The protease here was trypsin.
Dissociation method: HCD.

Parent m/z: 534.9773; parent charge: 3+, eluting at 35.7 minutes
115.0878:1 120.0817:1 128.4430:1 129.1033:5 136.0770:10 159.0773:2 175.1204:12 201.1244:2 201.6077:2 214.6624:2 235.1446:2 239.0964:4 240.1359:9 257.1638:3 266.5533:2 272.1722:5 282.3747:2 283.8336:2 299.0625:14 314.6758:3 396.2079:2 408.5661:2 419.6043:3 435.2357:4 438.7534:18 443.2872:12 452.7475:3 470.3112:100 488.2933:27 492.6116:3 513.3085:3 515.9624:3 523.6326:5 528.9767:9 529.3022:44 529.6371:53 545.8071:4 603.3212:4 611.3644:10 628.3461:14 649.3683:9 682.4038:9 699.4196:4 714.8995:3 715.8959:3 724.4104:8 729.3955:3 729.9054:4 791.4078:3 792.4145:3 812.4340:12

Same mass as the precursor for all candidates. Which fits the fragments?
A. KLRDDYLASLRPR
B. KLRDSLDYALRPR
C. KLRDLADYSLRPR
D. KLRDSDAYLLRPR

It is A, KLRDDYLASLRPR. Tally of matched b and y ions: 14 for A, 7 for B, 7 for C and 7 for D.

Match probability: 0.99
Fragment annotation: y1 = 175.1204; y2 = 272.1722; y6 = 699.4196; y8^2 = 488.2933; y9^2 = 545.8071; y10^2 = 603.3212; b4 = 513.3085; b4^2 = 257.1638; b5 = 628.3461; b5^2 = 314.6758; b6 = 791.4078; b6^2 = 396.2079; b7^2 = 452.7475; b12^2 = 714.8995; y5-17 = 611.3644; y6-17 = 682.4038; y12-17^2 = 729.3955; prec-18^3 = 528.9767; prec-17^3 = 529.3022; imm. Y = 136.0770; prec-17^3 M+1 = 529.6371; b6 M+1 = 792.4145